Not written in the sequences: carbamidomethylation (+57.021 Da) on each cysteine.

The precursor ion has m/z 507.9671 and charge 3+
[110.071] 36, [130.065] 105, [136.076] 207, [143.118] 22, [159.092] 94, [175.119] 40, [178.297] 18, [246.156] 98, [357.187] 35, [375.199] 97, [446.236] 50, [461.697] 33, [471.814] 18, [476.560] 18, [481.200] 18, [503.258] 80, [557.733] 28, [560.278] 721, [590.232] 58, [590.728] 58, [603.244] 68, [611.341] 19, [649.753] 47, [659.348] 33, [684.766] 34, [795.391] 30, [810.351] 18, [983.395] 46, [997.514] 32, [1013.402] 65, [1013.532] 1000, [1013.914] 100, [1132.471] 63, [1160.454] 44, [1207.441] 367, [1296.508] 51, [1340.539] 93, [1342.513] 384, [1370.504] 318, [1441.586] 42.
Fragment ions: 175.12: y1+ +R, 246.16: y2+ +A, 375.20: y3+ +E, 446.24: y4+ +A, 357.19: y3-H2O+
ID: [Gln->pyro-Glu]-QNRLLGVLKAAEAR
Certainty: 0.90
Elemental formula: C66H116N22O19
Monoisotopic mass: 1520.8787 Da
Precursor mass error: +0.5 ppm
Intensity explained: 7%
Backbone bonds with an ion: 4 of 13
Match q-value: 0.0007
Species: Homo sapiens
Neutral mass: 1520.879 Da
Order not fixed by the main ion series: Q1-A10

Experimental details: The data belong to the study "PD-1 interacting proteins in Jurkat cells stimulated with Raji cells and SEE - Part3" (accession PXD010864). Sample source (organism): Homo sapiens. Experimental condition: strain: Jurkat T cells with Raji B cells; material: cell lysate; extract: Strep-Tactin affinity purification of PD-1 complexes. Cleavage enzyme: trypsin. Data were collected on Orbitrap Fusion Lumos. Where isotope peaks gave a fragment's charge, it was converted to its singly charged m/z.